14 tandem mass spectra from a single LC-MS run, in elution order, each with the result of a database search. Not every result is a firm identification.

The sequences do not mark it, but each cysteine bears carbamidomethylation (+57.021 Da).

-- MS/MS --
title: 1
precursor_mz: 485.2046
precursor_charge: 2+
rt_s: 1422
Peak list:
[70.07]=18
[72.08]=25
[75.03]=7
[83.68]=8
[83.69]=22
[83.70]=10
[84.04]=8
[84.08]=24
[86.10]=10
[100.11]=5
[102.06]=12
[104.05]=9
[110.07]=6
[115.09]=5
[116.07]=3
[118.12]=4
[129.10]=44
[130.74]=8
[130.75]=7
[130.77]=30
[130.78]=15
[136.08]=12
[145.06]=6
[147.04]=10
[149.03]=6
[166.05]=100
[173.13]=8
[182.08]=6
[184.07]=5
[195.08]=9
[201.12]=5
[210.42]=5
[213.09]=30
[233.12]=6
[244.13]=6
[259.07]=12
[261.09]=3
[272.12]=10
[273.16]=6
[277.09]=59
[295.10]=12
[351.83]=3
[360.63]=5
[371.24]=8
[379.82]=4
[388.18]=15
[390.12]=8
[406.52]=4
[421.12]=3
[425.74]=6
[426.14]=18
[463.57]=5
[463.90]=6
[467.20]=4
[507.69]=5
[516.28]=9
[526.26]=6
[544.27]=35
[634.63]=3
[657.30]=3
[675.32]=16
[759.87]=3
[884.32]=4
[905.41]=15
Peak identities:
  72.08 immonium V
  84.04 immonium E-H2O
  84.08 immonium K-NH3
  102.06 immonium E
  104.05 immonium M
  145.06 b2
  166.05 y1
  272.12 internal DGV
  273.16 b3
  277.09 y2-H2O
  295.10 y2
  388.18 b4
  426.14 y3
  516.28 a6
  526.26 b6-H2O
  544.27 b6
  657.30 b7-H2O
  675.32 b7
Peptide: SGKDGVMEM(ox)
Estimated confidence: 0.99

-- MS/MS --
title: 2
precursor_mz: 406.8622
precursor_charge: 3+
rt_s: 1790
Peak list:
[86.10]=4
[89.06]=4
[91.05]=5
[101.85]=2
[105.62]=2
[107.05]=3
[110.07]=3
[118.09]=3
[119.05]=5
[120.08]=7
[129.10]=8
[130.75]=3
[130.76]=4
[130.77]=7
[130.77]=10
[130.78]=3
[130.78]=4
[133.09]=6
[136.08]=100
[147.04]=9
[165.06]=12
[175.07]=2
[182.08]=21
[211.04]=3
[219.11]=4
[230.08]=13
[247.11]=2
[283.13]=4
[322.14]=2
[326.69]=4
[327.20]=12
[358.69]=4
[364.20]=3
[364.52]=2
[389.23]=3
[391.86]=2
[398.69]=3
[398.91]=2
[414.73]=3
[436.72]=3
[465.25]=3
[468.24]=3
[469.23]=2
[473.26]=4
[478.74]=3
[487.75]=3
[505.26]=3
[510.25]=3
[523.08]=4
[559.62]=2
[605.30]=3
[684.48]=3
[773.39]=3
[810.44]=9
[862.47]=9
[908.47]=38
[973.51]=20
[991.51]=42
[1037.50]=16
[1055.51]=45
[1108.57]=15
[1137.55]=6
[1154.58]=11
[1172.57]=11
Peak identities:
  110.07 immonium H
  136.08 immonium Y
  182.08 y1
  283.13 y2
  322.14 y3-H2O
  468.24 y4
  605.30 y5
  1037.50 b8
  1055.51 y8
Peptide: YMYRHKGTY
Estimated confidence: 0.60
Alternative assignments: YM(ox)FRHKGTY (confidence 0.30)
More than one sequence is compatible with the scan.

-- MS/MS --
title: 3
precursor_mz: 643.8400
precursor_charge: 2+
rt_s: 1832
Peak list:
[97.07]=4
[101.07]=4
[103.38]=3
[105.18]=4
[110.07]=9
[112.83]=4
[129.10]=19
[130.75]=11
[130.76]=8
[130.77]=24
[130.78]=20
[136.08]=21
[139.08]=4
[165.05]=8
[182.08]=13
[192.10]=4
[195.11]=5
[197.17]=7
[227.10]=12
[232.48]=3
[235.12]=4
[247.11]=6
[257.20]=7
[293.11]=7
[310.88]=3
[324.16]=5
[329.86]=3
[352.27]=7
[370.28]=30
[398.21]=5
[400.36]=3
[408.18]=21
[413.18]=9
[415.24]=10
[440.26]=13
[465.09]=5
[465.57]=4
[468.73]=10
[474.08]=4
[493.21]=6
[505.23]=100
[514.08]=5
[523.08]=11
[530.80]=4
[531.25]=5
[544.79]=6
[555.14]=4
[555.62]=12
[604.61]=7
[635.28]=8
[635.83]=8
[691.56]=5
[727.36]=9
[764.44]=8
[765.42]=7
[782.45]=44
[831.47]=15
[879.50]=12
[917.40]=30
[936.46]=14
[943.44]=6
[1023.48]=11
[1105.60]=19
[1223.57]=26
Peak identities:
  136.08 immonium Y
  182.08 y1
  195.11 internal PP
  227.10 internal PE
  257.20 b2
  293.11 y2-H2O
  324.16 internal PPE
  352.27 b3-H2O
  370.28 b3
  408.18 y3
  413.18 internal PNSN
  440.26 b8++
  505.23 y4
  544.79 b10-NH3++
  764.44 b7-H2O
  765.42 b7-NH3
  782.45 b7
  879.50 b8
  917.40 y8
  1105.60 b10
Peptide: KKIPNSNPPEY
Estimated confidence: 0.99

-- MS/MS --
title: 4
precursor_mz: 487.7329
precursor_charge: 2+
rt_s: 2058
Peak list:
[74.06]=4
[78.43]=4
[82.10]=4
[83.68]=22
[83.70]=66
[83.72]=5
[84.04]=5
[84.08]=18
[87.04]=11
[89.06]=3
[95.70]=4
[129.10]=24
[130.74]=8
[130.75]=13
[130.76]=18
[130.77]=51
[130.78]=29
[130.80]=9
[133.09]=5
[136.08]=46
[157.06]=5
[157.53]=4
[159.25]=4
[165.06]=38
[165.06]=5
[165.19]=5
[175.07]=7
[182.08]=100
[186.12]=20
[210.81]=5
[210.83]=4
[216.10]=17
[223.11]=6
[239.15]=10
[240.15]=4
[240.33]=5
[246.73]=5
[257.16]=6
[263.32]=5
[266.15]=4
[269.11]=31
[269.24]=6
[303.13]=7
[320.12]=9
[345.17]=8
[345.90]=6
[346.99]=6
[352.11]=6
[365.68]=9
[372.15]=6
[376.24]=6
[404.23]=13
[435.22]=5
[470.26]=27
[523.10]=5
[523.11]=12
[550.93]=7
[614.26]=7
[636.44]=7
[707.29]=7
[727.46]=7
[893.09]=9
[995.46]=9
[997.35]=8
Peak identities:
  84.04 immonium Q-NH3
  84.08 immonium K-NH3
  136.08 immonium Y
  182.08 y1
  186.12 b2
  239.15 b3-H2O
  257.16 b3
  269.11 y2
  303.13 internal SQS
  376.24 a4
  404.23 b4
Peptide: GKAFSQSSY
Estimated confidence: 0.98

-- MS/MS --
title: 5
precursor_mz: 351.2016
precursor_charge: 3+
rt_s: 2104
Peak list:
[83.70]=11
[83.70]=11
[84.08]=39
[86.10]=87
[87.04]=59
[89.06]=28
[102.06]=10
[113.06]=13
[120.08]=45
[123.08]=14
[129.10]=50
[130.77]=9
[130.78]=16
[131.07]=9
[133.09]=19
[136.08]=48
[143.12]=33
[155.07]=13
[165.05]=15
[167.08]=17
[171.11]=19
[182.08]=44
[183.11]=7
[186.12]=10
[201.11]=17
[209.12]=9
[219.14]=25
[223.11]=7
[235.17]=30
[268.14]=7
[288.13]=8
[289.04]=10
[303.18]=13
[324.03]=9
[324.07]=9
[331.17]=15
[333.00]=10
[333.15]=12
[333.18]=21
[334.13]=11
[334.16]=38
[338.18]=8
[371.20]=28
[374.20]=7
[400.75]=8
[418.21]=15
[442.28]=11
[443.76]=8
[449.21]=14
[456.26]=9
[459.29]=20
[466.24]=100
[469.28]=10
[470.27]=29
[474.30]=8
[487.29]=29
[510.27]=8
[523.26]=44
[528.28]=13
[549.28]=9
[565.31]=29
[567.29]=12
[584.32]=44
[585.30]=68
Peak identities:
  84.08 immonium K-NH3
  86.10 immonium L/I
  136.08 immonium Y
  182.08 y1
  186.12 b2
  338.18 y2
  374.20 b4
  449.21 y3-NH3
  459.29 a5
  466.24 y3
  469.28 b5-H2O
  487.29 b5
  565.31 y4
Peptide: GKTSLVQRY
Estimated confidence: 0.99

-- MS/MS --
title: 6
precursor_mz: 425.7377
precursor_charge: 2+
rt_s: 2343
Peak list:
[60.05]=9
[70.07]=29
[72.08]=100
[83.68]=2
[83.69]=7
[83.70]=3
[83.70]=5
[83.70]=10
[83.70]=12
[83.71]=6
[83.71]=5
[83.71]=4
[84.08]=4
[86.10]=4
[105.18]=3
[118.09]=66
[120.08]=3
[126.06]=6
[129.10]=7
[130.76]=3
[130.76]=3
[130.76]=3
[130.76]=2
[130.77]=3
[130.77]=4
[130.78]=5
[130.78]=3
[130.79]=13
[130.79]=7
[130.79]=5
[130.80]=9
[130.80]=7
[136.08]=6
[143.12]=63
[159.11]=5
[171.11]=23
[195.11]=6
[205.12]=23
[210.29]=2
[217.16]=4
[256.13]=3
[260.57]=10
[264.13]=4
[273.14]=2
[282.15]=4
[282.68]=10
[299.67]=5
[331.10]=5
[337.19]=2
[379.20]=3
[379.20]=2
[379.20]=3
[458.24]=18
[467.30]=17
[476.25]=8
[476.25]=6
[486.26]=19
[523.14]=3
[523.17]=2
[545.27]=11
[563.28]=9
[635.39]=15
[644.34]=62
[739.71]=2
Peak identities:
  60.05 immonium S
  70.07 immonium P
  72.08 immonium V
  118.09 y1
  143.12 a2
  171.11 b2
  195.11 internal PP
  205.12 y2
  264.13 internal PPS-H2O
  282.15 internal PPS
  379.20 internal PPPS
  476.25 internal PPPPS
  486.26 y5
  563.28 internal PPPPSS
Peptide: AVPPPPSSV
Estimated confidence: 0.75
Alternative assignments: AVAFSVASV (confidence 0.20)
More than one sequence is compatible with the scan.

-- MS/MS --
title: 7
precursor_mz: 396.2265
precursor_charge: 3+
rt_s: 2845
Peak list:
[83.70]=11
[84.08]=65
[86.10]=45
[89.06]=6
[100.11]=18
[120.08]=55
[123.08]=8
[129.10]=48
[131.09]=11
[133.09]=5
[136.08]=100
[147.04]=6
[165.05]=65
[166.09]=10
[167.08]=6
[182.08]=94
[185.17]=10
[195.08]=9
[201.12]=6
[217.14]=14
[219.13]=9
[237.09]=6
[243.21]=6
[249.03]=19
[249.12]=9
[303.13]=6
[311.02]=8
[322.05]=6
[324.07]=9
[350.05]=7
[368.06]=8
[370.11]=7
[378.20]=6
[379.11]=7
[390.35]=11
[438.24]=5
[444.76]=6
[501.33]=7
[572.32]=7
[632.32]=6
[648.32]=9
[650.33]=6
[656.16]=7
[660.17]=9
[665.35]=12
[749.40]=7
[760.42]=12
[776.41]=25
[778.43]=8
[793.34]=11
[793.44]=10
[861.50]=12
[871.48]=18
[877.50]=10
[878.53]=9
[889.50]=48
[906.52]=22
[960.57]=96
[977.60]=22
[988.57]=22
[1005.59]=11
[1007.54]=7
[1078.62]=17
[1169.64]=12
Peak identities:
  84.08 immonium K-NH3
  86.10 immonium L/I
  129.10 b2++
  136.08 immonium Y
  182.08 y1
  444.76 b7-H2O++
  648.32 b5-NH3
  665.35 b5
  776.41 b6-NH3
  793.44 b6
  878.53 a7
  889.50 b7-NH3
  906.52 b7
  977.60 a8
  988.57 b8-NH3
  1005.59 b8
Peptide: KKYNMKLVY
Estimated confidence: 0.99

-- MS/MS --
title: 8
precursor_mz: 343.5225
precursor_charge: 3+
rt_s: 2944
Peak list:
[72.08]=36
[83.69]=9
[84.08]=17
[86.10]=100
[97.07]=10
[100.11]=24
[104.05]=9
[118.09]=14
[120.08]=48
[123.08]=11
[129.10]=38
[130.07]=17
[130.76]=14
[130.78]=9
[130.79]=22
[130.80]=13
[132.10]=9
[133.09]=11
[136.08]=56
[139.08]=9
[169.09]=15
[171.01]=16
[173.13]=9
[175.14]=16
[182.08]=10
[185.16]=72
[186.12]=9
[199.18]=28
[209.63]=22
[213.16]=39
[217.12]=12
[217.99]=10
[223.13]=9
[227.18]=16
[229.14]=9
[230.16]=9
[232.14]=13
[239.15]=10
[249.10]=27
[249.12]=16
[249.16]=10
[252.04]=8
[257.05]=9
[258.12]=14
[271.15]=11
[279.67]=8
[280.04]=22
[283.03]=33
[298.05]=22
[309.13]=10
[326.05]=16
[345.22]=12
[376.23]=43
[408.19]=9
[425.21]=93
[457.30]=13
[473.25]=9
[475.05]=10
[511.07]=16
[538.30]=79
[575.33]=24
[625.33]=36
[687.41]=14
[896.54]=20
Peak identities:
  84.08 immonium K-NH3
  86.10 immonium L/I
  120.08 b3-H2O++
  136.08 immonium Y
  182.08 y1
  186.12 b2
  239.15 b3-H2O
  408.19 y3-NH3
  425.21 y3
  473.25 b5-H2O
  538.30 y4
  625.33 y5
Peptide: GKAFSLRSY
Estimated confidence: 0.99

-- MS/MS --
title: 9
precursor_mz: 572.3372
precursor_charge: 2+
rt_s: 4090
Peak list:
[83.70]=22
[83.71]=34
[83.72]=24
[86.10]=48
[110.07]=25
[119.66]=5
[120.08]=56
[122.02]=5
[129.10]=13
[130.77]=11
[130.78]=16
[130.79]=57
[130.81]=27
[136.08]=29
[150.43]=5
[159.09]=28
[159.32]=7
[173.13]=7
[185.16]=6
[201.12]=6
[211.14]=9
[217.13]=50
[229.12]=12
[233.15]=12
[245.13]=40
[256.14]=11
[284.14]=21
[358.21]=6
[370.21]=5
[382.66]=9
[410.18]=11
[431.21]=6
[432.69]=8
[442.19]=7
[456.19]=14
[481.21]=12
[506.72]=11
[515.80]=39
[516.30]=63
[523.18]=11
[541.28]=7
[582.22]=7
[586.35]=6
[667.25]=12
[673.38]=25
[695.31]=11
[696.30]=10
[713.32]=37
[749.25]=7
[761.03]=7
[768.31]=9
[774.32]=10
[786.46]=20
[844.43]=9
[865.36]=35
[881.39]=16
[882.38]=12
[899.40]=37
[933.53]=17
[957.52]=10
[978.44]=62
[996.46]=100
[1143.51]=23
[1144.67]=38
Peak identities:
  86.10 immonium L/I
  120.08 immonium F
  159.09 immonium W
  211.14 b2
  358.21 b3
  515.80 y8++
  586.35 y4
  673.38 y5
  786.46 y6
  933.53 y7
Peptide: IPFISPKRW
Estimated confidence: 0.99
Probably co-isolated: FPWGDGNHTL/2 at m/z 572.26, with y2 233.15, b2 245.13, y3 370.21, b3 431.21, y5 541.28, y7 713.32, b7 774.32, y8 899.40, y9 996.46

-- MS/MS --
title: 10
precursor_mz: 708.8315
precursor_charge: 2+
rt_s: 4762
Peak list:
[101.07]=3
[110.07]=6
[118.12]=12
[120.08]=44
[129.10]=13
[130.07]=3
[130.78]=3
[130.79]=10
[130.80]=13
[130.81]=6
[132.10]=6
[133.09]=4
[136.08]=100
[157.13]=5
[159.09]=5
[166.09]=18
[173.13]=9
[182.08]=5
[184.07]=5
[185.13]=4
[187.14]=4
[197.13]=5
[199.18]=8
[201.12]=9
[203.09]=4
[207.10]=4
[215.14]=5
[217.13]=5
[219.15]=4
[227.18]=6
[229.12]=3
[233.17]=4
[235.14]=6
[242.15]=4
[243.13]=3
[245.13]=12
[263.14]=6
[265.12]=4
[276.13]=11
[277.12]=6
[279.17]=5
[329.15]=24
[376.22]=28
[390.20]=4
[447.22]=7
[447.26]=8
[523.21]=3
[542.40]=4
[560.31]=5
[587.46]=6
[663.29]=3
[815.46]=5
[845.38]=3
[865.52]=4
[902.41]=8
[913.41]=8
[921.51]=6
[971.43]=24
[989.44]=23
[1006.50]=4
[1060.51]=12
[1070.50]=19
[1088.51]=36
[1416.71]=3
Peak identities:
  120.08 immonium F
  136.08 immonium Y
  166.09 y1
  217.13 internal PF-CO
  235.14 internal VY-CO
  245.13 internal PF
  263.14 internal VY
  329.15 y2
  845.38 b8
  902.41 b9
  971.43 b10-H2O
  989.44 b10
  1060.51 a11
  1070.50 b11-H2O
  1088.51 b11
Peptide: IPFPEGM(ox)GGSVYF
Estimated confidence: 0.90

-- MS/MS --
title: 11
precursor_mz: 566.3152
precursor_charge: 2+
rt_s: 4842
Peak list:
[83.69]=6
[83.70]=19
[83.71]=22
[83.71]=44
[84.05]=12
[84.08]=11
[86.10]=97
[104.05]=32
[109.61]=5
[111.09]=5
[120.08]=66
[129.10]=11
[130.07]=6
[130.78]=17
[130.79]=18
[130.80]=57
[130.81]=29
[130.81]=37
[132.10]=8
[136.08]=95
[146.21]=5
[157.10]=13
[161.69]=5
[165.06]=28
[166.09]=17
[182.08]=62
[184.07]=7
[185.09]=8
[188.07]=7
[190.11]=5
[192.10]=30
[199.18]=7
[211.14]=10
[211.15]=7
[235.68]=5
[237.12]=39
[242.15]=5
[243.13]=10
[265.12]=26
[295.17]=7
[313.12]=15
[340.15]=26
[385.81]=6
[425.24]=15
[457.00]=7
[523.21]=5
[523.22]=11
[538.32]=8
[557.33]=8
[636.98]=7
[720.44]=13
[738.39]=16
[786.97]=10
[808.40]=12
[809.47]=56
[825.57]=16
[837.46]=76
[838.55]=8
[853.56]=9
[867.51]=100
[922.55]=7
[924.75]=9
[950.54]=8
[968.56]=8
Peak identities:
  86.10 immonium L/I
  120.08 immonium F
  136.08 immonium Y
  182.08 y1
  237.12 a2
  265.12 b2
  295.17 y2
  720.44 y6
  738.39 b6
  809.47 a7
  837.46 b7
  867.51 y7
  922.55 a8
  950.54 b8
  968.56 y8
Peptide: YTFGRIVIY
Estimated confidence: 0.99

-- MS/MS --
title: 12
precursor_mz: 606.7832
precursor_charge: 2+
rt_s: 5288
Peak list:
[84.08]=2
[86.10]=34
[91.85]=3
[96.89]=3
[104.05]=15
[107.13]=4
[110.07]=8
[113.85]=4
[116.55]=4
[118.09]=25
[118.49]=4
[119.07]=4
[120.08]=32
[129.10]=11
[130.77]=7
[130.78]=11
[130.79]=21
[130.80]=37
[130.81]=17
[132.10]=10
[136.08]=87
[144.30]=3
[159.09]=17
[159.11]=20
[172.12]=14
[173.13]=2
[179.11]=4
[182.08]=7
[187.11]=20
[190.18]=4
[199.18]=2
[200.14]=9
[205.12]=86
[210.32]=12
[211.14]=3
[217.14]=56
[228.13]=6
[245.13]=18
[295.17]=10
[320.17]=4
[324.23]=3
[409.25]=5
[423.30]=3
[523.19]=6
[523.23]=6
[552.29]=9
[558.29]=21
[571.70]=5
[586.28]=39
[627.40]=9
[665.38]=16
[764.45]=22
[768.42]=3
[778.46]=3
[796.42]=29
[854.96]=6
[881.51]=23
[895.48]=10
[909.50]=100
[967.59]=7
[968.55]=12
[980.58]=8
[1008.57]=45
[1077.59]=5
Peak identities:
  86.10 immonium L/I
  132.10 y1
  136.08 immonium Y
  159.09 immonium W
  200.14 a2
  228.13 b2
  295.17 y2
Peptide: NLWEDPYYL
Estimated confidence: 0.85
Probably co-isolated: MLFGHPLLVSV/2 at m/z 606.84, with y1 118.09, y2 205.12, b2 245.13, b5 586.28, y6 627.40, b7 796.42, b8 909.50, y9 968.55, b9 1008.57

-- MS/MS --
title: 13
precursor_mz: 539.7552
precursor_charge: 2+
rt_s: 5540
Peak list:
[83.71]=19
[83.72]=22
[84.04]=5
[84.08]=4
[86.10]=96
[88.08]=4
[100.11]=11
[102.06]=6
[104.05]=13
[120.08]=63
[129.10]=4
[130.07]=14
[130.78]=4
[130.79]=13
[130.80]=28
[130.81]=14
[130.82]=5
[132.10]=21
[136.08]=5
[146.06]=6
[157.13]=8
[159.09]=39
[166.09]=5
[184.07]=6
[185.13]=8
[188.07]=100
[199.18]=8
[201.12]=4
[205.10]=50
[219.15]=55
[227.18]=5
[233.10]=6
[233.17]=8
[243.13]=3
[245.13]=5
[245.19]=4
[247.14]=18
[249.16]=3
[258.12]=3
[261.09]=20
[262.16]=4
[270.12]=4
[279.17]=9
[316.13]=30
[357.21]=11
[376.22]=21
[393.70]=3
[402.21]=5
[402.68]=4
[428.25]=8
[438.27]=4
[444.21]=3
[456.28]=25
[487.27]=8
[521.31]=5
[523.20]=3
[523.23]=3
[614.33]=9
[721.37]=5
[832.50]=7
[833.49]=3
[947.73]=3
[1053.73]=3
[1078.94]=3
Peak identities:
  84.04 immonium E-H2O
  86.10 immonium L/I
  102.06 immonium E
  104.05 immonium M
  157.13 a2
  159.09 immonium W
  185.13 b2
  205.10 y1
  316.13 y2-H2O
  614.33 b6
Peptide: LAWSGVMEW
Estimated confidence: 0.90

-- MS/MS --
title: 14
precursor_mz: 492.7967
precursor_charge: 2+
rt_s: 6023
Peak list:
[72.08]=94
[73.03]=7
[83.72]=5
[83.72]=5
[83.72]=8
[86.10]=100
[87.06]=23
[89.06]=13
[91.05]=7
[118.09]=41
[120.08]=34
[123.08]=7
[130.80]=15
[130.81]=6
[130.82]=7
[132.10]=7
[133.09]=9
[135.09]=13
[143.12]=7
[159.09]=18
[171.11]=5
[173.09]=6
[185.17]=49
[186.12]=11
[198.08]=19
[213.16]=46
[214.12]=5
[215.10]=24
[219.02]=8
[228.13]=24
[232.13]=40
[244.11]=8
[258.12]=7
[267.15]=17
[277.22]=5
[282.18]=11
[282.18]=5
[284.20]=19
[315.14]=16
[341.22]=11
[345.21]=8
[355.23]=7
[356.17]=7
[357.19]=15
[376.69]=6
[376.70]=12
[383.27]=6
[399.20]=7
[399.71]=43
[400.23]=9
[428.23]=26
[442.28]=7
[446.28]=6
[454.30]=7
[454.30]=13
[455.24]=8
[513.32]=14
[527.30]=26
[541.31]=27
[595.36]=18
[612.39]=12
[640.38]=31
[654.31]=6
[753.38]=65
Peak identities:
  72.08 immonium V
  86.10 immonium L/I
  87.06 immonium N
  118.09 y1
  143.12 internal GL-CO
  159.09 immonium W
  171.11 internal GL
  185.17 a2
  213.16 b2
  214.12 y2-H2O
  215.10 y2-NH3
  228.13 internal LN
  232.13 y2
  244.11 internal WG
  258.12 internal AW
  284.20 b3
  315.14 internal AWG
  341.22 internal LLN
  345.21 y3
  357.19 internal WGL
  428.23 internal LAWG
  527.30 b5
  612.39 a6
  640.38 b6
Peptide: VLAWGLLNV
Estimated confidence: 0.99

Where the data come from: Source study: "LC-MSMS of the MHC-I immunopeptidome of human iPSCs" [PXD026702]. This one is from Homo sapiens. Conditions of this sample: strain: Fibro-iPSC; material: cells; treatment: interferon gamma; dose: 40 ng/mL; time: 72 hours; extract: MHC class I immunoprecipitation (W6/32). Was there a digestion step? No, the peptides were measured without protease treatment. The peptides were measured on Q Exactive HF.